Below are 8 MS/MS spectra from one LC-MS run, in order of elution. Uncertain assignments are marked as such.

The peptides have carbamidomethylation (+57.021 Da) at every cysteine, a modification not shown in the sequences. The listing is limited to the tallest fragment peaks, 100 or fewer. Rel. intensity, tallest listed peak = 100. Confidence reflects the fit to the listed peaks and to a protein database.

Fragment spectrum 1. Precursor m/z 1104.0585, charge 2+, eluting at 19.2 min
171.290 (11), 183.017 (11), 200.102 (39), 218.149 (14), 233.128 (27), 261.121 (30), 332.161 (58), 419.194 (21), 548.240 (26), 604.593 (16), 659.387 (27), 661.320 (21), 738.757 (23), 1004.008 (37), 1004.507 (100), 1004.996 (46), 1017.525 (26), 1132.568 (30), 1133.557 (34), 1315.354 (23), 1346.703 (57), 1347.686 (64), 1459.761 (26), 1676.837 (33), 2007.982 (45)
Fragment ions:
b2	200.102
y2	218.149
int PYA	332.161
int PYAS	419.194
y6	659.387
int PYASEI	661.320
y18++	1004.008
y18++ iso1	1004.507
y9	1017.525
y10	1132.568
y12	1346.703
y13	1459.761
Candidate sequences:
1. AQPYASEITIDKDDKQANAK isolated at M+1 [strong, 90%]
Elemental formula: C94H152N26O35 | Explained intensity: 54% | Cleavages seen: 7 of 19 | Measured neutral mass: 2206.102 Da (M+1 peak)

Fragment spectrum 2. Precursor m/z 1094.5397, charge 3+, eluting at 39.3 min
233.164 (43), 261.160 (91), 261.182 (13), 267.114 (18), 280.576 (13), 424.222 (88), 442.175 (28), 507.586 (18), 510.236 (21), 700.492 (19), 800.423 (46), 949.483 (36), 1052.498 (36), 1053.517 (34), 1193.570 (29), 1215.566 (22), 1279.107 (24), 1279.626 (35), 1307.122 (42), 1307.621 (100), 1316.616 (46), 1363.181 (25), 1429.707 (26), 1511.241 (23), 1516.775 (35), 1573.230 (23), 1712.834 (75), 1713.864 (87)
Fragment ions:
a2	233.164
b2	261.160
b3	424.222
y6	800.423
y16++	949.483
y8	1052.498
y9	1215.566
y10	1316.616
y25++	1363.181
y14	1712.834
Candidate sequences:
1. LFYMLGGLADEGDGKPVTVTYHDSCHLKR isolated at M+2 [strong, 90%]
Elemental formula: C145H223N39O44S2 | Explained intensity: 46% | Cleavages seen: 9 of 28 | Measured neutral mass: 3280.597 Da (M+2 peak)

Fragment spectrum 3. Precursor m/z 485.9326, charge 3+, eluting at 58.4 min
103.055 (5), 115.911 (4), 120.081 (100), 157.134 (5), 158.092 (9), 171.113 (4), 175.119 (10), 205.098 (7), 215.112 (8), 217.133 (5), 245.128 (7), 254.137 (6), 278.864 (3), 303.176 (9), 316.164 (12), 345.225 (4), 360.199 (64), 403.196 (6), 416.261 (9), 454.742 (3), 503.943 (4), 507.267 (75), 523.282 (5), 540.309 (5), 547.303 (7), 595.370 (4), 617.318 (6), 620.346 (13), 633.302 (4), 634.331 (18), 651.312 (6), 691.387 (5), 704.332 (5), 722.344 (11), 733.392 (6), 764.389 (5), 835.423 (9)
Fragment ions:
F immonium	120.081
y1-NH3	158.092
y1	175.119
int FG	205.098
y2-NH3	215.112
int PF-CO	217.133
int PF	245.128
y5++	254.137
y3	303.176
int PFA	316.164
y4	360.199
int PFAS	403.196
y5	507.267
b6	617.318
y6	620.346
int PFASTF	651.312
y7	691.387
b7	764.389
b8	835.423
Candidate sequences:
1. IPFASTFAIFGAGR isolated at M+1 [very strong, 99%]
Elemental formula: C70H103N17O17 | Explained intensity: 77% | Cleavages seen: 7 of 13 | Measured neutral mass: 1454.776 Da (M+1 peak)

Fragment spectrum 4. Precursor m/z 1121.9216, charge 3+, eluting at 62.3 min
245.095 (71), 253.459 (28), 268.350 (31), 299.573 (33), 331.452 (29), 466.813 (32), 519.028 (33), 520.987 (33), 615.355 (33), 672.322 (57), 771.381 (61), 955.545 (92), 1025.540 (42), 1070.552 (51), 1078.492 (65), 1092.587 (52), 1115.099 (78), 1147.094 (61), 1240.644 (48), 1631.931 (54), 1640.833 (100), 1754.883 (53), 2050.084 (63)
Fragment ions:
b7	771.381
y9	955.545
b9	1070.552
y10	1092.587
y21-CH4SO++	1115.099
y21++	1147.094
y15	1640.833
Candidate sequences:
1. VIVNDTEIWPM(ox)PVVIGQAEYHPDILGELAK isolated at M+1 [weak, 45%]
2. VIVNDTEIWP(ox)MPVVIGQAEYHPDILGELAK isolated at M+1 [very weak, 5%]
3. VIVNDTEIWPMP(ox)VVIGQAEYHPDILGELAK isolated at M+1 [very weak, 5%]
The site of the modification is ambiguous.
Measured neutral mass: 3362.743 Da (M+1 peak)

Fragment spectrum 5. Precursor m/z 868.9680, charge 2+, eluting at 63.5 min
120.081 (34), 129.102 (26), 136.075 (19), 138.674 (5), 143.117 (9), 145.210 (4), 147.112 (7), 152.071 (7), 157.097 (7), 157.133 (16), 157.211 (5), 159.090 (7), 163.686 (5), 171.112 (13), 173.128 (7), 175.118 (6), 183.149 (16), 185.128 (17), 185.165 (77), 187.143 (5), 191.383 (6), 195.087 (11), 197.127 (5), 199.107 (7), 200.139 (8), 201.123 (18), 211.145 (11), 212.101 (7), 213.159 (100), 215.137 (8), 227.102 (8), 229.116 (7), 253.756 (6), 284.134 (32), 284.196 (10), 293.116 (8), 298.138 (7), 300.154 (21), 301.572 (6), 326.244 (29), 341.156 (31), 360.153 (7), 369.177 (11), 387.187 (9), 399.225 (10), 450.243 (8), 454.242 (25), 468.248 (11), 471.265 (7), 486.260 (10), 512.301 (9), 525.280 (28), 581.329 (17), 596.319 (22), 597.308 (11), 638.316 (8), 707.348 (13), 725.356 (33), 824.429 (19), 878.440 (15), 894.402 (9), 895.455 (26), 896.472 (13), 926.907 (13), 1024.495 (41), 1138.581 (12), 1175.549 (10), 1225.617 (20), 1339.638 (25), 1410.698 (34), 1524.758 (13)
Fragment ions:
int AV-CO	143.117
int IA-CO	157.133
int AV	171.112
int SI-CO	173.128
int IA	185.128
a2	185.165
int GH	195.087
int SI	201.123
b2	213.159
int VE	229.116
y2	284.134
int VIA	284.196
int IAD	300.154
b3	326.244
y3	341.156
int IADS	387.187
int VIAD	399.225
y4	454.242
b5	512.301
y5	525.280
b6-H2O	581.329
y6	596.319
y7-H2O	707.348
y7	725.356
y8	824.429
y9-NH3	878.440
y9	895.455
y10	1024.495
y13	1339.638
y14	1410.698
Candidate sequences:
1. IVIADSIEAVEAALGHQ isolated at M+1 [very strong, 99%]
Elemental formula: C76H126N20O26 | Explained intensity: 64% | Cleavages seen: 13 of 16 | Measured neutral mass: 1735.921 Da (M+1 peak)

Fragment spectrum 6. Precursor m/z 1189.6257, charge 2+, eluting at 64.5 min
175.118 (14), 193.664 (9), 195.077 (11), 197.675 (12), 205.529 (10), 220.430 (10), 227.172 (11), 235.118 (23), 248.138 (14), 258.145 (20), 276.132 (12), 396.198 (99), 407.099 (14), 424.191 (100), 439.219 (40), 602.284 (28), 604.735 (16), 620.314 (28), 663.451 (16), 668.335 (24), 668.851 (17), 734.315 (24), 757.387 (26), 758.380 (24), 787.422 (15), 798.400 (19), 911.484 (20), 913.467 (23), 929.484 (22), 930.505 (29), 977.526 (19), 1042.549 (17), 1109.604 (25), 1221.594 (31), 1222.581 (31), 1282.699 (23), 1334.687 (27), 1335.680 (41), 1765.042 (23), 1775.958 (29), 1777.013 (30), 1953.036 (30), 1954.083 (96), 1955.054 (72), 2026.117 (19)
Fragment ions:
y2-H2O	258.145
a5	396.198
b5	424.191
y3	439.219
y4	602.284
y7-H2O	911.484
y7	929.484
b14	1221.594
b15	1334.687
b15 iso1	1335.680
y18	1953.036
Candidate sequences:
1. AASGHPGGSLSAVEILTLLYYEK isolated at M+2 [strong, 90%]
Elemental formula: C108H170N26O34 | Explained intensity: 37% | Cleavages seen: 6 of 22 | Measured neutral mass: 2377.237 Da (M+2 peak)

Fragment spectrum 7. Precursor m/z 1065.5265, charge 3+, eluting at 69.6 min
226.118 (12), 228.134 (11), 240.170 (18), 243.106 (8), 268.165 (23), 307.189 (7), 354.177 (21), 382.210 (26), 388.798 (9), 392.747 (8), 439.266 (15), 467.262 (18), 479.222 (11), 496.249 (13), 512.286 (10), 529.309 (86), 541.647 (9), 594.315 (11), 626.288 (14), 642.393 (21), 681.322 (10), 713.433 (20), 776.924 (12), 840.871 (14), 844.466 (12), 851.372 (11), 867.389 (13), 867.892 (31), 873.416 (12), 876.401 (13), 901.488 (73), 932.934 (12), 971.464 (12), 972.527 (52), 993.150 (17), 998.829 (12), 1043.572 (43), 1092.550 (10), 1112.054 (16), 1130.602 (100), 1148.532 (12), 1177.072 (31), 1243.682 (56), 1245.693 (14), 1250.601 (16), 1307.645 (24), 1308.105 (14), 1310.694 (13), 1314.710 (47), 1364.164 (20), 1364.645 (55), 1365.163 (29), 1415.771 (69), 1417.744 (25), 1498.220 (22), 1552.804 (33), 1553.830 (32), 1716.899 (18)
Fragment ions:
int GAP	226.118
int IN	228.134
int PGI	268.165
b5	354.177
int PGIN	382.210
a6	439.266
b6	467.262
int PGINN	496.249
y5-NH3	512.286
y5	529.309
y6	642.393
y7	713.433
y16++	776.924
y8	844.466
y9	901.488
b10	971.464
y10	972.527
y29+++	998.829
y11	1043.572
y22++	1112.054
y12	1130.602
y13	1243.682
y14	1314.710
y26++	1364.164
y15	1415.771
y16	1552.804
Candidate sequences:
1. AGAPGINNFETGFAMYHTALSAAGMALPGLSR isolated at M+1 [moderate, 65%]
2. AGAPGINN(deam)FETGFAMYHTALSAAGMALPGLSR [very weak, 15%]
3. AGAPGIN(deam)NFETGFAMYHTALSAAGMALPGLSR [very weak, 5%]
A deamidated peptide is hard to tell from a heavier isotope of the unmodified one.
Measured neutral mass: 3193.558 Da (M+1 peak)

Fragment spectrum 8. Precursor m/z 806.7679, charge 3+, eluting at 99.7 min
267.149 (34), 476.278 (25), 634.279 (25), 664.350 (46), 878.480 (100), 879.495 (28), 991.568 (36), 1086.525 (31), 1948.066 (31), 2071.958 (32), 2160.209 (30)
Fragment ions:
a2	267.149
y4	476.278
y6	664.350
y8	878.480
y9	991.568
b9	1086.525
Candidate sequences:
1. FFESLYELGINILTISTSEIK isolated at M+1 [strong, 90%]
Elemental formula: C113H177N23O35 | Explained intensity: 65% | Cleavages seen: 5 of 20 | Measured neutral mass: 2417.282 Da (M+1 peak)

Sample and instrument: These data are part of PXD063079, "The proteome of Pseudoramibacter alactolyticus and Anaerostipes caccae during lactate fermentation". Organisms in this study: Anaerostipes caccae and Pseudoramibacter alactolyticus. Experimental condition: material: cells; time: mid-exponential phase. The digestion used trypsin. Setup: Q Exactive, HCD.